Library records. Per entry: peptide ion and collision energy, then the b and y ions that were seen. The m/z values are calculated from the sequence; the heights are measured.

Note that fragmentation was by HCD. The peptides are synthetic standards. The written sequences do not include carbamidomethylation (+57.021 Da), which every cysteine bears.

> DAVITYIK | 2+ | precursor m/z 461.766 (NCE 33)
147.113[78] = y1+
187.071[100] = b2+
260.197[73] = y2+
286.140[37] = b3+
368.734[2] = y6++
399.224[2] = b4+
423.260[41] = y3+
524.308[81] = y4+
637.392[85] = y5+
736.460[29] = y6+

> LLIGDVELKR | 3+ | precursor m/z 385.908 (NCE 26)
175.119[14] = y1+
227.175[23] = b2+
303.214[3] = y2+
322.708[9] = y5++
380.222[8] = y6++
408.732[42] = y7++
416.298[8] = y3+
465.274[100] = y8++
521.816[16] = y9++
545.341[13] = y4+
644.409[7] = y5+
759.436[7] = y6+
816.457[41] = y7+

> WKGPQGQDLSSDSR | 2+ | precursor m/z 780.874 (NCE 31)
175.119[4] = y1+
262.151[51] = y2+
315.182[20] = b2+
372.203[8] = b3+
377.178[2] = y3+
464.210[4] = y4+
546.749[1] = y10++
551.242[10] = y5+
595.276[12] = y11++
597.314[2] = b5+
623.787[24] = y12++
654.336[1] = b6+
664.326[18] = y6+
687.834[36] = y13++
779.353[11] = y7+
782.394[2] = b7+
897.421[4] = b8+
907.412[6] = y8+
964.433[24] = y9+
1010.505[2] = b9+
1092.492[5] = y10+
1097.537[1] = b10+
1189.544[21] = y11+
1246.566[100] = y12+
1299.596[11] = b12+
1374.661[2] = y13+
1386.628[1] = b13+

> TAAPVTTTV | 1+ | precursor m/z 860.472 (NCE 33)
118.086[1] = y1+
173.092[41] = b2+
219.134[59] = y2+
244.129[50] = b3+
320.182[6] = y3+
341.182[60] = b4+
421.229[24] = y4+
440.250[38] = b5+
520.298[2] = y5+
541.298[18] = b6+
617.350[100] = y6+
642.346[4] = b7+
688.388[18] = y7+
743.393[2] = b8+

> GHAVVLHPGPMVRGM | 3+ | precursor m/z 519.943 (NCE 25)
150.058[4] = y1+
195.088[39] = b2+
266.125[13] = b3+
345.675[10] = y6++
357.706[21] = b7++
365.193[4] = b4+
374.186[1] = y7++
406.232[1] = b8++
422.712[100] = y8++
434.743[9] = b9++
462.249[2] = y4+
464.262[6] = b5+
491.241[6] = y9++
547.784[3] = y10++
577.346[20] = b6+
593.290[1] = y5+
597.318[9] = y11++
598.324[2] = b12++
646.852[23] = y12++
682.370[69] = y13++
690.343[14] = y6+
704.885[1] = b14++
714.405[21] = b7+
747.364[12] = y7+
844.417[34] = y8+
981.476[2] = y9+

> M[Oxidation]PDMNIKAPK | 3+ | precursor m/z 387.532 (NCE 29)
147.113[52] = y1+
222.152[3] = y4++
244.166[100] = y2+
245.095[4] = b2+
278.694[8] = y5++
315.203[68] = y3+
335.716[8] = y6++
401.236[14] = y7++
443.298[40] = y4+
458.750[18] = y8++
507.276[29] = y9++
556.382[11] = y5+
605.206[3] = b5+
670.425[19] = y6+
801.465[9] = y7+
916.492[16] = y8+

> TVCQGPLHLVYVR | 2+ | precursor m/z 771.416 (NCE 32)
175.119[32] = y1+
201.123[21] = b2+
361.154[11] = b3+
393.735[7] = y6++
437.251[25] = y3+
498.803[6] = y8++
527.314[41] = y9++
536.319[25] = y4+
649.403[35] = y5+
671.358[86] = y11++
786.462[41] = y6+
996.599[51] = y8+
1053.620[100] = y9+
1105.582[7] = b10+
1181.679[36] = y10+
1341.710[43] = y11+

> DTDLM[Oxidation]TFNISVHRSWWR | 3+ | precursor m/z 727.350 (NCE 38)
175.119[82] = y1+
217.082[42] = b2+
332.109[83] = b3+
361.198[13] = y2+
395.709[3] = y5++
445.193[8] = b4+
464.238[10] = y6++
513.773[10] = y7++
547.278[7] = y3+
557.289[29] = y8++
613.831[19] = y9++
634.310[31] = y4+
670.852[40] = y10++
744.386[75] = y11++
790.411[5] = y5+
794.910[100] = y12++
868.428[12] = y13++
910.425[37] = b15++
927.470[8] = y6+
1026.538[4] = y7+
1113.570[8] = y8+

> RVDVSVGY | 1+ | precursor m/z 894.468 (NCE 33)
182.081[3] = y1+
239.103[4] = y2+
256.177[12] = b2+
371.204[100] = b3+
470.272[19] = b4+
557.304[9] = b5+
656.373[10] = b6+
713.394[12] = b7+

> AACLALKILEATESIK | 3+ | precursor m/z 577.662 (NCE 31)
143.081[34] = b2+
147.113[17] = y1+
260.197[7] = y2+
289.163[1] = y5++
303.112[52] = b3+
347.229[16] = y3+
364.710[2] = b7++
416.196[10] = b4+
421.252[2] = b8++
445.745[2] = y8++
476.271[14] = y4+
487.233[16] = b5+
566.335[31] = y10++
577.319[51] = y5+
600.317[19] = b6+
622.877[25] = y11++
648.356[56] = y6+
658.395[89] = y12++
714.937[87] = y13++
728.412[9] = b7+
777.399[81] = y7+
794.953[100] = y14++
830.471[18] = y15++
841.496[33] = b8+
890.483[63] = y8+
954.581[6] = b9+
1003.567[40] = y9+
1131.662[13] = y10+
1244.746[4] = y11+
1315.783[1] = y12+

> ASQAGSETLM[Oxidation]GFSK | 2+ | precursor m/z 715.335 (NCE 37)
147.113[18] = y1+
159.076[22] = b2+
234.145[65] = y2+
287.135[59] = b3+
358.172[23] = b4+
381.213[24] = y3+
415.194[3] = b5+
438.235[100] = y4+
508.242[1] = y9++
572.271[4] = y11++
585.270[55] = y5+
636.300[4] = y12++
698.354[24] = y6+
799.402[33] = y7+
845.400[2] = b9+
928.444[15] = y8+
1015.477[16] = y9+
1072.498[43] = y10+
1143.535[25] = y11+

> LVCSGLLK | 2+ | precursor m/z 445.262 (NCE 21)
147.113[2] = y1+
213.160[30] = b2+
260.197[1] = y2+
339.186[6] = y6++
373.190[4] = b3+
373.281[1] = y3+
388.720[5] = y7++
430.302[1] = y4+
460.222[1] = b4+
517.244[1] = b5+
517.334[8] = y5+
630.328[1] = b6+
677.365[100] = y6+
743.412[1] = b7+
776.433[12] = y7+

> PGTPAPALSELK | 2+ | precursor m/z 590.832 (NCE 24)
147.113[10] = y1+
155.081[29] = b2+
256.129[100] = b3+
260.197[17] = y2+
353.182[1] = b4+
379.226[7] = y7++
414.745[1] = y8++
424.219[14] = b5+
463.271[35] = y9++
476.271[5] = y4+
513.795[27] = y10++
589.356[2] = y5+
705.393[3] = b8+
757.445[34] = y7+
828.483[8] = y8+
921.468[5] = b10+
925.535[88] = y9+
1026.583[6] = y10+
1034.552[2] = b11+
1083.604[11] = y11+

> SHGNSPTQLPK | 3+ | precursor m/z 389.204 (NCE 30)
147.113[45] = y1+
225.098[65] = b2+
244.166[100] = y2+
282.120[14] = b3+
342.208[11] = y6++
357.250[22] = y3+
396.163[38] = b4+
442.745[3] = y8++
483.195[51] = b5+
485.308[12] = y4+
586.356[19] = y5+
683.409[8] = y6+